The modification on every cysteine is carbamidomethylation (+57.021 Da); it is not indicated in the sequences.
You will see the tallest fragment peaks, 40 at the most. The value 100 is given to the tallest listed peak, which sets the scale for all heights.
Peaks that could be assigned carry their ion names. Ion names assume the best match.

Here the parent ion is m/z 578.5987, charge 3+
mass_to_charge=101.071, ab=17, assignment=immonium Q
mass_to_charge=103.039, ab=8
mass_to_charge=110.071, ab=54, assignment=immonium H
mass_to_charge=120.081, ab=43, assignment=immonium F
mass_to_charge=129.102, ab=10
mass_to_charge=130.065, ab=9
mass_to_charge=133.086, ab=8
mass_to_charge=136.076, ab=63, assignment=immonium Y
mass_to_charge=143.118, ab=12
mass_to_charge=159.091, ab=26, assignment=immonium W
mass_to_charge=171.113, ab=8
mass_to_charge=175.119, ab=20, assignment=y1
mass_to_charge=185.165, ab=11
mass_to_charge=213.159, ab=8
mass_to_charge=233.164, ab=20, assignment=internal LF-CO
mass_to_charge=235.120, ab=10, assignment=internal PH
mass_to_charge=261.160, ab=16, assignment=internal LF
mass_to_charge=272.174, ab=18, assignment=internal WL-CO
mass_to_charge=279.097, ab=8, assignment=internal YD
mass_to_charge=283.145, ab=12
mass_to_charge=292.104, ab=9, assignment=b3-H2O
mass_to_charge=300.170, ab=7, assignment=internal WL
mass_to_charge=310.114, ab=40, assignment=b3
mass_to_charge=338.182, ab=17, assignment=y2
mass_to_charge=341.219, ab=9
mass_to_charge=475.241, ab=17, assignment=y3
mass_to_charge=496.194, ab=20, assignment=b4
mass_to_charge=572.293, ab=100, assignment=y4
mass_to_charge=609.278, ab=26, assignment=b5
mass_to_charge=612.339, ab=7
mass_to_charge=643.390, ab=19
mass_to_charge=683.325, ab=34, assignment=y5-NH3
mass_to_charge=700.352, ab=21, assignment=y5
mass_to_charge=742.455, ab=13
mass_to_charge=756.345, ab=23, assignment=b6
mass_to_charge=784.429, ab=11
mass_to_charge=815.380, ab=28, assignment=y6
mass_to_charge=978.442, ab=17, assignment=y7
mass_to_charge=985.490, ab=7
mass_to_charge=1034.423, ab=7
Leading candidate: DGHWLFYDQPHYR
Est. probability: 99%
Other candidates: none found
PTMs: none
Elemental formula: C82H104N22O21
Theoretical neutral mass: 1732.7746 Da
Backbone bonds with an ion: 10 of 12
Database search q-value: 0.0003
Specificity: one end was not made by the enzyme

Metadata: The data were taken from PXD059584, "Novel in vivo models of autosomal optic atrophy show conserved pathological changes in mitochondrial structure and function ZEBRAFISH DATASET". The sample originates from Danio rerio. Experimental condition: material: larval heads. Digestion of the proteins employed trypsin. The peptides were measured on Q Exactive. These are deconvoluted peaks, so an ion of higher charge, the precursor included, can appear at its 1+ m/z.